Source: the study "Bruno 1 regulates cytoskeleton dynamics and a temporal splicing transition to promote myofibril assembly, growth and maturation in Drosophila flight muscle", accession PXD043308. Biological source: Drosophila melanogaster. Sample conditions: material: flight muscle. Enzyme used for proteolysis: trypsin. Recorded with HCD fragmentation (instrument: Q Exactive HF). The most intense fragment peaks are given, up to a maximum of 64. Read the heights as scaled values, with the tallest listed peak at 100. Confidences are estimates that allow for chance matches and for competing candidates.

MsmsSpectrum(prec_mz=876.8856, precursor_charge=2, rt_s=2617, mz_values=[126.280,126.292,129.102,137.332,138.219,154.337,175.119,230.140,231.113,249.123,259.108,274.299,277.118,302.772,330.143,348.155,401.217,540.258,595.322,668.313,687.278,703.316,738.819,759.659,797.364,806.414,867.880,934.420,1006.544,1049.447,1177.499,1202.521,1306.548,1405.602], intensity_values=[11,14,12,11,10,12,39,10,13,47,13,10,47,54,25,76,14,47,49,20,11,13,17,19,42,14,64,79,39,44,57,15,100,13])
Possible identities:
  EFAVEQDHEQAM[Oxidation]FR: 0.99
Mods: oxidation on M12 | Theoretical neutral mass: 1751.7573 Da | Share of listed intensity explained: 70% | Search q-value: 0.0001 | Precursor neutral mass: 1751.757 Da | Order taken from the database: E1-F2, A11-F13
Interpreted peaks: 175.12: y1 | 249.12: a2 | 259.11: b2-H2O | 277.12: b2 | 330.14: b3-H2O | 348.16: b3 | 540.26: y4 | 668.31: y5 | 703.32: y11^2 | 738.82: y12^2 | 797.36: y6 | 867.88: prec-H2O^2 | 934.42: y7 | 1049.45: y8 | 1177.50: y9 | 1306.55: y10 | 1405.60: y11